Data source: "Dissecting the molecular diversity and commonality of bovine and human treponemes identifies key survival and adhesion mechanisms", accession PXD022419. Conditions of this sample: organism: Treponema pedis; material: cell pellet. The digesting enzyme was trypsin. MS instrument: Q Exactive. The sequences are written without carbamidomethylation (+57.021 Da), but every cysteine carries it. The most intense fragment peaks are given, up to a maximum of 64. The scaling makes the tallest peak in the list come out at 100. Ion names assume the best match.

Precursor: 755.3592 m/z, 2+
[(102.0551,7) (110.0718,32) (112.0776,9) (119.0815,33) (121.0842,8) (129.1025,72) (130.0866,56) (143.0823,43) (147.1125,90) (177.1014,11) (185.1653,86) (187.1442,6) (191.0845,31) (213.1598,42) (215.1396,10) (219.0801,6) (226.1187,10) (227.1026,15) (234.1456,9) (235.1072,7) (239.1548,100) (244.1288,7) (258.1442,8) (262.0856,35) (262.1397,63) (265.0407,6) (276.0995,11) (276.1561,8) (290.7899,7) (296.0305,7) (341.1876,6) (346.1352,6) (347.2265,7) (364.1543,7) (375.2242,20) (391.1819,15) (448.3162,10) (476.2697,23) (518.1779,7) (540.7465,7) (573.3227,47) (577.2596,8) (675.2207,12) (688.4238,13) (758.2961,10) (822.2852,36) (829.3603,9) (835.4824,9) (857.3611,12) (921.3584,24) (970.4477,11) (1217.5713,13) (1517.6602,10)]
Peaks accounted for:
y1 147.1125
y2 262.1397
y3 375.2242
y4 476.2697
y6 688.4238
y7 835.4824
b2 262.0856
b5 675.2207
b6 822.2852
b7 921.3584
y1-H2O 129.1025
y1-NH3 130.0866
y2-H2O 244.1288
b6-CH4SO 758.2961
b7-CH4SO 857.3611
b8-CH4SO 970.4477
Imm-E 102.0551
Imm-H 110.0718
Top candidate: TCM(+15.99)HEFVLTLDK (99%)
Mods: oxidation on M3; Formula: C65H104N16O21S2; Precursor mass error: +2.3 ppm; Measured neutral mass: 1508.704 Da; Stretches of unproven order: T1-C2, M3-E5